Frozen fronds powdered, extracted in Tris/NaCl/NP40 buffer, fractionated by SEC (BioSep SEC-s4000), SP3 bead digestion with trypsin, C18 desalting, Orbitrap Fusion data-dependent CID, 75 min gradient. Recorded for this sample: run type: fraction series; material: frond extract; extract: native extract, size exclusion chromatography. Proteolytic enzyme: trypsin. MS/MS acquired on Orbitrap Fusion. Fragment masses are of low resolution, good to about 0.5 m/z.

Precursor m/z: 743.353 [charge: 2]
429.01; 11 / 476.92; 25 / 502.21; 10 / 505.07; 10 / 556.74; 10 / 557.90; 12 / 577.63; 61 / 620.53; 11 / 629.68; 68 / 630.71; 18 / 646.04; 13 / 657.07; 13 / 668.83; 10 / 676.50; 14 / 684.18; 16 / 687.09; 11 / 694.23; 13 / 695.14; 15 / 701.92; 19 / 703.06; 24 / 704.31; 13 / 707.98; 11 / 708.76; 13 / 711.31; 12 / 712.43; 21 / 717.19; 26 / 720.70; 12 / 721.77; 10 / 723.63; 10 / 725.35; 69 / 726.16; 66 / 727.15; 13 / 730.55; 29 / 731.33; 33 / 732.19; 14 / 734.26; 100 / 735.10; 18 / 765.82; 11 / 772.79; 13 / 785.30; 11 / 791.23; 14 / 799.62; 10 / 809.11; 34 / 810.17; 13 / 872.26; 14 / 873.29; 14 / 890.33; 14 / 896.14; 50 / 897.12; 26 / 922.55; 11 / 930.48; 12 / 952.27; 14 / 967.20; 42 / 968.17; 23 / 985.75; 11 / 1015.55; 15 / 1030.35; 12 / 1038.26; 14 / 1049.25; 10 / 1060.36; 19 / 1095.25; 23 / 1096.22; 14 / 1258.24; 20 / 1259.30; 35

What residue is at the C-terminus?
Arginine, symbol R.

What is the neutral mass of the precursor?
Evaluating 2 × (m/z − 1.00728) gives 1484.691 Da.

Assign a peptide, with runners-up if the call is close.
INYGAASNDEYIR (99%)

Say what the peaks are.
629.68  y11(2+)
695.14  y5
734.26  p-18(2+)
791.23  b8
809.11  y6
810.17  y6 iso1
896.14  y7
897.12  y7 iso1
967.20  y8
968.17  y8 iso1
1038.26  y9
1095.25  y10
1096.22  y10 iso1
1258.24  y11

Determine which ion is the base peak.
Ion p-18(2+) is the peak at m/z 734.26: the whole peptide after loss of water.

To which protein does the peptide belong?
non-specific serine/threonine protein kinase (KP509_26G069500, A0A8T2RPJ7), residues 219 to 231; number of other genes with the same peptide: 3.

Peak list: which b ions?
b8.

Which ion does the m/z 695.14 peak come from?
The ion at m/z 695.14 is y5, corresponding to the last 5 residues (DEYIR), charge 1+.